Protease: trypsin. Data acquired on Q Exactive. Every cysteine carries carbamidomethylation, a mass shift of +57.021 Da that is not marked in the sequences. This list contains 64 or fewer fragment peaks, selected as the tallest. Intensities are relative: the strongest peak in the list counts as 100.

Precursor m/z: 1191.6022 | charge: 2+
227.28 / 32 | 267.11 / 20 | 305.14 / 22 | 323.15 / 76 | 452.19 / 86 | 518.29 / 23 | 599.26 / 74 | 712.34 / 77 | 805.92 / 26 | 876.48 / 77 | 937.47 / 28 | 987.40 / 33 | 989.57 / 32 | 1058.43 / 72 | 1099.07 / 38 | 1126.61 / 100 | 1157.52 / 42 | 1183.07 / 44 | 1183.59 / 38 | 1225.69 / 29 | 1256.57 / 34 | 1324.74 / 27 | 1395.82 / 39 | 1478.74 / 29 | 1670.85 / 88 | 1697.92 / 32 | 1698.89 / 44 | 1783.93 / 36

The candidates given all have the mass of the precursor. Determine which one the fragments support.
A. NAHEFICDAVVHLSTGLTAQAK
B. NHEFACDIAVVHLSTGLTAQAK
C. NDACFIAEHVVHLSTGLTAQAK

A, peptide NAHEFICDAVVHLSTGLTAQAK. Totals of matched b and y ions: 18 for A, 13 for B and 9 for C.

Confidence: almost certain, 99%
Fragment ions: 267.11 int(HE); 305.14 b3-H2O; 323.15 b3; 452.19 b4; 518.29 y5; 599.26 b5; 712.34 b6; 876.48 y9; 987.40 b8; 989.57 y10; 1058.43 b9; 1099.07 y20 2+; 1126.61 y11; 1157.52 b10; 1183.07 precursor-NH3 2+; 1225.69 y12; 1256.57 b11; 1324.74 y13; 1395.82 y14; 1670.85 y16; 1783.93 y17